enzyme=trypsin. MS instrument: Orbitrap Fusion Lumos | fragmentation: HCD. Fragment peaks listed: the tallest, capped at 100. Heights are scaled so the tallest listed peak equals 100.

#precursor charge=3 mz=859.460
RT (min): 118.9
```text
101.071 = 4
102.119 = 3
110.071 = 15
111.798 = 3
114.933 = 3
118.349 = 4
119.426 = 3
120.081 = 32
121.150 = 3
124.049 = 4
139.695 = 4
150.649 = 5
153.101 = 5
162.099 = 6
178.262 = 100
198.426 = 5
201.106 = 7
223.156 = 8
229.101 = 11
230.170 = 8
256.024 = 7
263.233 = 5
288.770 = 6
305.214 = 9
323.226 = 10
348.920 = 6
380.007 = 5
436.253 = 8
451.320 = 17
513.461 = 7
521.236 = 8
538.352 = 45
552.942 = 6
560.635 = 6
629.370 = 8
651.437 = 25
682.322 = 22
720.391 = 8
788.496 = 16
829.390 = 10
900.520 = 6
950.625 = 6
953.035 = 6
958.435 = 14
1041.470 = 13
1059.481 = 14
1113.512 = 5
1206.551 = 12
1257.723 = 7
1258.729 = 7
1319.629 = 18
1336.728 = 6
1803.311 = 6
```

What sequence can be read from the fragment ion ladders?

Precursor: m/z 859.460; charge: 3+; neutral mass: 2575.358 Da.

Starting from water plus a proton (19.018), the y series reads from the C-terminus:
y1 451.320: +432.302 = K(+304.21)
y2 538.352: +87.032 = S
y3 651.437: +113.085 = L/I
y4 788.496: +137.059 = H
y? 1257.723: +469.227 = a gap that this step does not resolve
Last y -> MH+ (whole peptide): 1318.64 = a gap that this step does not resolve

We read the b series from the N-terminus, starting from a proton (1.007):
b1 436.253: +435.246 = M with the terminal +304.21
b3 682.322: +246.069 = a gap that could be D + M
b4 829.390: +147.068 = F
b5 958.435: +129.045 = E
b6 1059.481: +101.046 = T
b7 1206.551: +147.070 = F
b8 1319.629: +113.078 = L/I

Result: [TMTpro]-M<gap 246.069>FETFL<gap 469.227>HLSK[TMTpro], incomplete where a mass is shown. L = Leu or Ile.

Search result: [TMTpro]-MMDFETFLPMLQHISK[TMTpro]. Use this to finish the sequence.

The gap of 246.069 is MD, calculated 246.067.
The gap of 469.227 is PMLQ, calculated 469.236.
Calculated mass 2575.350 Da; observed 2575.358 Da.

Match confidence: 99%
Ions assigned: y2 (538.352), F immonium (120.081), y3 (651.437), b3 (682.322), b8 (1319.629), y1 (451.320), y4 (788.496), H immonium (110.071), b5 (958.435), b6 (1059.481), b6-H2O (1041.470), b7 (1206.551), internal PM (229.101), b4 (829.390), cleaved tag (305.214), y8++ (629.370), internal PMLQHI (720.391), b1 (436.253), y8 13C (1258.729), y8 (1257.723), internal PM-CO (201.106), Q immonium (101.071)